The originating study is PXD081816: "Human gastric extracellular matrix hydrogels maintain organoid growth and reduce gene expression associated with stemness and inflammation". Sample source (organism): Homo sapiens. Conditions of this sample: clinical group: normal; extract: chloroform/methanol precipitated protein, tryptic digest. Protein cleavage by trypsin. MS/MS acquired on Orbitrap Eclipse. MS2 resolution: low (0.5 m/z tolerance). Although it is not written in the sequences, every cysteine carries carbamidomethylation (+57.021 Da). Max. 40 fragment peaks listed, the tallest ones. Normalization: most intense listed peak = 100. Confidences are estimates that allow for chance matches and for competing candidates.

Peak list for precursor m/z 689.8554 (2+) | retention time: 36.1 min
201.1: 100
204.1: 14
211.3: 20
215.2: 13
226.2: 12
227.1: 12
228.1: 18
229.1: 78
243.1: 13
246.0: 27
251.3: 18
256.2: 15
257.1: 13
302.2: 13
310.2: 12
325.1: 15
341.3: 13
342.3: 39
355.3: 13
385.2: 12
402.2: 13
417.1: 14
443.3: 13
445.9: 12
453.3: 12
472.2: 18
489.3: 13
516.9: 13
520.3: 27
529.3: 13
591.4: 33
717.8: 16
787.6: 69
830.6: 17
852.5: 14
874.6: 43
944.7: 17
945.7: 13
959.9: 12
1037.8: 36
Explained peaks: 520.3 y(5); 591.4 y(6); 787.6 y(8); 874.6 y(9); 1037.8 y(10); 229.1 b(2); 342.3 b(3); 211.3 b(2)-H2O; 201.1 a(2)
Shortlist:
  DLLYSPVAGQMGK (99%)
Modified residues: none
Elemental formula: C61H99N15O19S
Calculated mass: 1377.6962 Da
Error: +0.0 ppm
Intensity explained: 50%
Backbone bonds with an ion: 6 of 12
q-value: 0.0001
Protein match: Fer-1-like protein 6 (FER1L6, Q2WGJ9)
Taxon: Homo sapiens
Observed mass: 1377.696 Da